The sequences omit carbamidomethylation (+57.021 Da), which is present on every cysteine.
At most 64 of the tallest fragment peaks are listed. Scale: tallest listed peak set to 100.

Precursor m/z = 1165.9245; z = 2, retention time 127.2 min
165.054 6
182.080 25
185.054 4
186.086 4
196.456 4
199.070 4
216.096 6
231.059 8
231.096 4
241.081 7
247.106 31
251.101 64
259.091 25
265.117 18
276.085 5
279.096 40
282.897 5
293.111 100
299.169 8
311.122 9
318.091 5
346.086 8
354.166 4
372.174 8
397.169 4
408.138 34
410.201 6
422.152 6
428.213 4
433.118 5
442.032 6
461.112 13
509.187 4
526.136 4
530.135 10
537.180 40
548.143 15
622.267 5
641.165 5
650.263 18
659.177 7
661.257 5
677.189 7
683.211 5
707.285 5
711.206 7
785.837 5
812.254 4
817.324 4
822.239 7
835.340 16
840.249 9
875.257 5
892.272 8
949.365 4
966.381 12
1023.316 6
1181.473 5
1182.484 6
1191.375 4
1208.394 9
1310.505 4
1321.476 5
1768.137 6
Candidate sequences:
1. DYEELGQMNTESDDDDYEY - 0.99
Theoretical neutral mass: 2329.8329 Da; Protein: Tubulin alpha chain (tuba5, A0A671U7Z7); Neutral mass: 2329.834 Da
Ions assigned:
165.054 6 none
182.080 25 y1
185.054 4 none
186.086 4 int(GQ)
196.456 4 none
199.070 4 none
216.096 6 int(NT)
231.059 8 int(DD)
231.096 4 int(TE)
241.081 7 int(EE-H2O)
247.106 31 none
251.101 64 a2
259.091 25 int(EE)
265.117 18 none
276.085 5 none
279.096 40 b2
282.897 5 none
293.111 100 y2-H2O
299.169 8 int(LGQ)
311.122 9 y2
318.091 5 int(SDD)
346.086 8 int(DDD)
354.166 4 int(EEL-H2O)
372.174 8 int(EEL)
397.169 4 none
408.138 34 b3
410.201 6 none
422.152 6 int(YEE)
428.213 4 int(ELGQ)
433.118 5 int(SDDD)
442.032 6 none
461.112 13 int(DDDD)
509.187 4 a4
526.136 4 none
530.135 10 none
537.180 40 b4
548.143 15 none
622.267 5 a5
641.165 5 none
650.263 18 b5
659.177 7 none
661.257 5 none
677.189 7 none
683.211 5 none
707.285 5 b6
711.206 7 none
785.837 5 none
812.254 4 none
817.324 4 none
822.239 7 none
835.340 16 b7
840.249 9 none
875.257 5 none
892.272 8 none
949.365 4 none
966.381 12 b8
1023.316 6 none
1181.473 5 b10
1182.484 6 b10 iso1
1191.375 4 none
1208.394 9 none
1310.505 4 b11
1321.476 5 none
1768.137 6 none

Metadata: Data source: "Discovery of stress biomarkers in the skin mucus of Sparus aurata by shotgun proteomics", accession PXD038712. The sample analysed here came from Sparus aurata. Digest: trypsin. Acquisition instrument: Q Exactive.